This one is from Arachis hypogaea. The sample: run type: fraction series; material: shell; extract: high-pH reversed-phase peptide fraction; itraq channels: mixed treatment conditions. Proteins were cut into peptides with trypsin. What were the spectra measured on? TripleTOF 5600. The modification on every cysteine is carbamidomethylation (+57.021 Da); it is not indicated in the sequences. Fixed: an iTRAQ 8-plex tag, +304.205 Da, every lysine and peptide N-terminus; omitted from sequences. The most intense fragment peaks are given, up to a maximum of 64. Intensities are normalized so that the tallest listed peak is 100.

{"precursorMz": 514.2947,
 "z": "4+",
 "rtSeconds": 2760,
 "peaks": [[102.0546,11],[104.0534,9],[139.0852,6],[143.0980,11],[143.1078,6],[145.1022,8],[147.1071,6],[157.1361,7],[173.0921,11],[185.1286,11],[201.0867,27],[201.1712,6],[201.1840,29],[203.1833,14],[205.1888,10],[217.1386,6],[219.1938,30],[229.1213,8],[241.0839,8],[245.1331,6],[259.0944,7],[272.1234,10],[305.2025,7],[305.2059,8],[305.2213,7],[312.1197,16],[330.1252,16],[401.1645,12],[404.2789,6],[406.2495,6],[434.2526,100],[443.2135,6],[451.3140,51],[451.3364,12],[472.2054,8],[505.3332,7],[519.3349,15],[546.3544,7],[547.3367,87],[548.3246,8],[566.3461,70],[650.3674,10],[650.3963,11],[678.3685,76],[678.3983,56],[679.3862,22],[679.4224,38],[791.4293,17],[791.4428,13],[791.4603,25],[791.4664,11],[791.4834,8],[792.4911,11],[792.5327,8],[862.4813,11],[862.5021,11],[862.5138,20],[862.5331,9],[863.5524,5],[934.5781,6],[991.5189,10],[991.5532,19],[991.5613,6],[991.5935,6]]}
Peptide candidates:
1. ELMLAEEAALLDK (99%)
Residues whose order the peaks leave open: A9-L10
Fragment annotation: {"451.3140": "y1", "566.3461": "y2", "679.4224": "y3", "863.5524": "y5", "934.5781": "y6", "434.2526": "b1", "547.3367": "b2", "678.3685": "b3", "791.4664": "b4", "862.5021": "b5", "991.5532": "b6", "548.3246": "y2-H2O", "519.3349": "a2", "650.3963": "a3", "173.0921": "int. AE-CO", "185.1286": "int. LA", "201.0867": "int. AE", "245.1331": "int. LM", "272.1234": "int. EAA", "312.1197": "int. AEE-H2O", "330.1252": "int. AEE", "401.1645": "int. AEEA", "443.2135": "int. LAEE", "102.0546": "immonium E", "104.0534": "immonium M"}